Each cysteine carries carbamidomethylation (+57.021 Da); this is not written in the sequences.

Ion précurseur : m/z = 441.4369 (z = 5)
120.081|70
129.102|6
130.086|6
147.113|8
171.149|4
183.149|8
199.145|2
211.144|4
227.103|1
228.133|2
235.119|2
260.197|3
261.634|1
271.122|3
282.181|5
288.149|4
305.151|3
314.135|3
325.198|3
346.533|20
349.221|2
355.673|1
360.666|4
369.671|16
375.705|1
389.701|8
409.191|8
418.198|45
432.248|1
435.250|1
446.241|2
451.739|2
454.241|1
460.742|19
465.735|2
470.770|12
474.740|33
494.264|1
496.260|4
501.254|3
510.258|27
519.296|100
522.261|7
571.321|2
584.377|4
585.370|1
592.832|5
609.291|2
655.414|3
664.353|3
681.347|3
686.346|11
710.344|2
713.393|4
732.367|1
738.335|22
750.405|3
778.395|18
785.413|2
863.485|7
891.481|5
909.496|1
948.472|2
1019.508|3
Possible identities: {"MRPHSEPLAFPARPGGAGNIK": "99%"}
Modifications: none
Elemental formula: C97H155N31O26S
Calculated mass: 2202.1480 Da
Intensity explained: 80%
Bonds covered: 13 of 20
Protein: Heat shock protein beta-7 (HSPB7, Q9UBY9)
Residues: 56-76
Peak assignments:
- imm. F, 120.08
- y1-H2O, 129.10
- y1-NH3, 130.09
- y1, 147.11
- internal PL-CO, 183.15
- internal PL, 211.14
- internal EP, 227.10
- internal NI, 228.13
- internal PH, 235.12
- y2, 260.20
- b4^2+, 261.63
- b2-NH3, 271.12
- internal PLA, 282.18
- b2, 288.15
- b5^2+, 305.15
- internal SEP, 314.14
- internal PAR, 325.20
- y11^3+, 346.53
- b6-H2O^2+, 360.67
- b6^2+, 369.67
- b7-H2O^2+, 409.19
- b7^2+, 418.20
- y9^2+, 435.25
- b8-H2O^2+, 465.74
- y10^2+, 470.77
- b8^2+, 474.74
- a4, 494.26
- b9-H2O^2+, 501.25
- b9^2+, 510.26
- y11^2+, 519.30
- b4, 522.26
- y12^2+, 592.83
- b5, 609.29
- a6, 710.34
- y8, 713.39
- b6, 738.34
- b14-H2O^2+, 785.41
- b8, 948.47
- b9, 1019.51

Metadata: Source organism: Homo sapiens. Spectra were acquired by HCD fragmentation.